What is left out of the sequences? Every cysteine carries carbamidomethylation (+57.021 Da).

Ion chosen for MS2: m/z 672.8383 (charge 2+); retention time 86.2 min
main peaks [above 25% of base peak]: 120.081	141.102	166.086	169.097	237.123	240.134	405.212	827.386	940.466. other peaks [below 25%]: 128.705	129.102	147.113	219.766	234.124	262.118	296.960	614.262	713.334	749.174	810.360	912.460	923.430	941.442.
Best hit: NFNTHVNIPAAF (99%)
Formula: C62H89N17O17
Calculated mass: 1343.6622 Da
Precursor error: -0.1 ppm
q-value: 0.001
Protein's organism: Aspergillus fumigatus
Measured neutral mass: 1343.662 Da
Cleavage: one end was not made by the enzyme
Ions assigned:
| m/z | ion |
|---|---|
| 166.086 | y1 |
| 237.123 | y2 |
| 405.212 | y4 |
| 262.118 | b2 |
| 614.262 | b5 |
| 713.334 | b6 |
| 827.386 | b7 |
| 940.466 | b8 |
| 810.360 | b7-NH3 |
| 923.430 | b8-NH3 |
| 234.124 | a2 |
| 141.102 | int(PA-CO) |
| 169.097 | int(PA) |
| 240.134 | int(PAA) |
| 120.081 | imm F |

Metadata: Taxonomy: Aspergillus fumigatus CEA10. Sample conditions: strain: CEA10; extract: SDS buffer extract. The enzyme used for digestion was trypsin. Which instrument? Q Exactive HF.